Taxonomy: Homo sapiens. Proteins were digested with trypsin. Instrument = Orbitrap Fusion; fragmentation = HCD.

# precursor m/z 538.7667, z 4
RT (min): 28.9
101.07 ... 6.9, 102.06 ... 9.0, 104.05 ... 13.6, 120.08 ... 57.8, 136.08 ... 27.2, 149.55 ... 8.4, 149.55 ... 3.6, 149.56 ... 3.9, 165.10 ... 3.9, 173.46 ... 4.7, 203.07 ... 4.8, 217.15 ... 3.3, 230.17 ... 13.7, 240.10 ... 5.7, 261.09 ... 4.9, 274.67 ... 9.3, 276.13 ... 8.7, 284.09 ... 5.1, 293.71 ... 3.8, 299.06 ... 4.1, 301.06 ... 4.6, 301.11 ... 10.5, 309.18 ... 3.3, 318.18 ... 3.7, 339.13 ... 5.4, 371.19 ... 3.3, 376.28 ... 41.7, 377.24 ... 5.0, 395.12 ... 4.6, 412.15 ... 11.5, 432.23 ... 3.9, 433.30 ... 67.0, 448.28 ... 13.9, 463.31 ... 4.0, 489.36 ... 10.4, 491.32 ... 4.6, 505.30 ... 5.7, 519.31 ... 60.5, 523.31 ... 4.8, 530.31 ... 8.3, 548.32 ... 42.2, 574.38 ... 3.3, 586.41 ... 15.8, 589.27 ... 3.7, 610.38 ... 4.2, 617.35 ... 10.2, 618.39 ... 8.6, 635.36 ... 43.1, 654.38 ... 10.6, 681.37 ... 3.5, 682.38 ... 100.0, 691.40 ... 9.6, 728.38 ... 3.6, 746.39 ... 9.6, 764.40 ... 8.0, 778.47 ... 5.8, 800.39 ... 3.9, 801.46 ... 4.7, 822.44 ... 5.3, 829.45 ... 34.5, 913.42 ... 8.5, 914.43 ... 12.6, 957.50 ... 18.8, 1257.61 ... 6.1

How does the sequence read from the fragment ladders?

Precursor neutral mass is 2151.038 Da (m/z 538.7667, charge state 4+).

Series: y; read from: C-terminus; start: water plus a proton (19.018):
y1 376.28: +357.26 = K(+229.16)
y2 433.30: +57.02 = G
y3 548.32: +115.02 = a mass that would fit D
y4 635.36: +87.04 = S
y5 764.40: +129.04 = E
Going from the last y ion to the whole peptide (MH+): 1387.64 = an unresolved gap

Reading the b ions from the N-terminus, with a proton (1.007) as the start:
b1 377.24: +376.23 = F with the terminal +229.16
b2 448.28: +71.04 = A
b3 519.31: +71.03 = A
b4 682.38: +163.07 = Y
b5 829.45: +147.07 = F
b6 957.50: +128.05 = Q
b? 1257.61: +300.11 = a gap that fits H + Y, or N + W (order open)

Across the two ladders, b 1257.61 to the complement of y 764.40: 131.04 = M

Sequence with mass gaps: [+229.1629]-FAAYFQ[300.11]MES[115.02]GK[+229.1629].

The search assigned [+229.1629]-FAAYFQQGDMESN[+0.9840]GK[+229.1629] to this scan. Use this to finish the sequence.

The gap of 300.11 is QGD, calculated 300.107.
The gap of 115.02 is N[+0.9840], calculated 115.027.
Whole peptide: calculated 2151.035 Da, measured 2151.038.

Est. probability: 0.99
Annotation:
101.07 → immonium Q
102.06 → immonium E
104.05 → immonium M
120.08 → immonium F
136.08 → immonium Y
203.07 → int(SN[+0.9840])
217.15 → y2++
230.17 → tag ion
261.09 → int(ME)
274.67 → y3++
276.13 → int(FQ)
301.11 → int(QGD)
309.18 → y4-H2O++
318.18 → y4++
376.28 → y1
377.24 → b1
433.30 → y2
448.28 → b2
491.32 → a3
519.31 → b3
530.31 → y3-H2O
548.32 → y3
589.27 → y9-H2O++
617.35 → y4-H2O
635.36 → y4
654.38 → a4
682.38 → b4
746.39 → y5-H2O
764.40 → y5
801.46 → a5
829.45 → b5
957.50 → b6
1257.61 → b9